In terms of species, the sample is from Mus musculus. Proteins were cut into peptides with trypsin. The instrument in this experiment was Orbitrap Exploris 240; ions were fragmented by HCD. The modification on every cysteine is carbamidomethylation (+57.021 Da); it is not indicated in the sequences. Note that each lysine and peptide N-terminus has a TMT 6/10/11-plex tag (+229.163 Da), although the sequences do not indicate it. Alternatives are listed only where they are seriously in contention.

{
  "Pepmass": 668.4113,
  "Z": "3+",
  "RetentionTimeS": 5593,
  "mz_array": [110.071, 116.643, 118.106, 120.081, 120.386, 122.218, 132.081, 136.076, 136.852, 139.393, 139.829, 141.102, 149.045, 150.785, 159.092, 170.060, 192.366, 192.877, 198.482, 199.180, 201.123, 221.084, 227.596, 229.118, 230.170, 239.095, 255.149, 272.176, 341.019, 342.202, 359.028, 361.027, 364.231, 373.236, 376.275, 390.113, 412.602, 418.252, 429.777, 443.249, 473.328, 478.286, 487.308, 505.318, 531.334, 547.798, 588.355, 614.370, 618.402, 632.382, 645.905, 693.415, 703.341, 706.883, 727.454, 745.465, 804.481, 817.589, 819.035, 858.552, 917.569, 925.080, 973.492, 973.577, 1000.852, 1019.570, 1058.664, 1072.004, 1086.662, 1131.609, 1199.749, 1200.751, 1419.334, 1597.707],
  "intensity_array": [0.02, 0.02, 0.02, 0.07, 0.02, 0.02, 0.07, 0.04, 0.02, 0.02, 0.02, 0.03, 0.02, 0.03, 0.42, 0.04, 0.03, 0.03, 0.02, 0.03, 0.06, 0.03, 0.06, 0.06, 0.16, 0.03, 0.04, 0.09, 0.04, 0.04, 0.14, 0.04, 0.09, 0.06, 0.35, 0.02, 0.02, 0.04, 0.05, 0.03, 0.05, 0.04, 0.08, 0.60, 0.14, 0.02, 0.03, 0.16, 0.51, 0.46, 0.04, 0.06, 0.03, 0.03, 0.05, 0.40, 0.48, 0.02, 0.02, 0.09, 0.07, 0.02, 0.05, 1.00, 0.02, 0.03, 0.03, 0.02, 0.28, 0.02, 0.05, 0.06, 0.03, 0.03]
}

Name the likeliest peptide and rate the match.
TSLTLLDLIWLEK (prob. 0.99)

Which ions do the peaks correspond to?
- 159.092: immonium W
- 201.123: int(SL)
- 229.118: int(LD)
- 230.170: cleaved tag
- 342.202: int(LLD)
- 376.275: y1
- 418.252: b2
- 443.249: int(TLLD)
- 487.308: y2-H2O
- 505.318: y2
- 531.334: b3
- 614.370: b4-H2O
- 618.402: y3
- 632.382: b4
- 727.454: b5-H2O
- 745.465: b5
- 804.481: y4
- 858.552: b6
- 917.569: y5
- 973.577: b7
- 1058.664: a8
- 1086.662: b8
- 1199.749: b9
- 1200.751: b9 13C

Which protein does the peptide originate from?
NADH-ubiquinone oxidoreductase chain 5 (Mtnd5, P03921), residues 548 to 560 (not unique: other genes encoding it, 3).

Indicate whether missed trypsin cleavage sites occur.
None.

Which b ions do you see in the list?
b2, b3, b4, b5, b6, b7, b8 and b9.

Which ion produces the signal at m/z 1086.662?
The peak at m/z 1086.662 is assigned to b8, which represents the first 8 residues (TSLTLLDL), charge 1+.